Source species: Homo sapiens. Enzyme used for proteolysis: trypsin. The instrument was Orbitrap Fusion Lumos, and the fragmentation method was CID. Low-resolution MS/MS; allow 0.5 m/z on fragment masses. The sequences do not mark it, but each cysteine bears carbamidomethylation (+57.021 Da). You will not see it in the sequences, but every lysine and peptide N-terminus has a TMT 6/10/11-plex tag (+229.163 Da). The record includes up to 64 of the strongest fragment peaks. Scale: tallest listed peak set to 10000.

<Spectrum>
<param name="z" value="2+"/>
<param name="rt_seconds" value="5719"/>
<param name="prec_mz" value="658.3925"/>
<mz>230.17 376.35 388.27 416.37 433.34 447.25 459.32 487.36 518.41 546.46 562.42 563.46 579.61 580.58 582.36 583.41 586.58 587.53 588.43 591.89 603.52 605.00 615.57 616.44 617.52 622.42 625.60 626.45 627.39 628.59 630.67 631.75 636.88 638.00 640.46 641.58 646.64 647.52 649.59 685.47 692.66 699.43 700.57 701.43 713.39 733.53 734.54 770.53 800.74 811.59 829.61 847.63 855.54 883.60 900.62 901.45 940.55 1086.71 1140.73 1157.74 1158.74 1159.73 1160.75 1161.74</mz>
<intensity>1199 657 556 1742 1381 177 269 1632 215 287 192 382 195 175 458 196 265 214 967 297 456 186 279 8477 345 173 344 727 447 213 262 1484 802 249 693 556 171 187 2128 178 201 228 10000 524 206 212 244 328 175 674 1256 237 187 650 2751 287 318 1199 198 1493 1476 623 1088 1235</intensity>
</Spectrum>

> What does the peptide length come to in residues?
Residues: 8.

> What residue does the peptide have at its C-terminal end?
That is lysine (K).

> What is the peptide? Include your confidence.
WAEPGLGK - almost certain, 99%

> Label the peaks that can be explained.
y_1 = 376.35, y_2 = 433.34, y_3 = 546.46, y_4 = 603.52, y_5 = 700.57, y_6 = 829.61, y_7 = 900.62, b_1 = 416.37, b_2 = 487.36, b_3 = 616.44, b_4 = 713.39, b_5 = 770.53, b_7 = 940.55, y_6-H2O = 811.59, a_1 = 388.27, a_2 = 459.32, a_3 = 588.43, precursor-H2O++ = 649.59, b_3 13C = 617.52, y_5 13C = 701.43, y_7 13C = 901.45

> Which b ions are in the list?
b1, b2, b3, b4, b5 and b7.

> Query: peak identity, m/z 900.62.
m/z: 900.62 | Ion: y_7 | Description: the last 7 residues (AEPGLGK), charge 1+

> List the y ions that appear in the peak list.
y1, y2, y3, y4, y5, y6 and y7.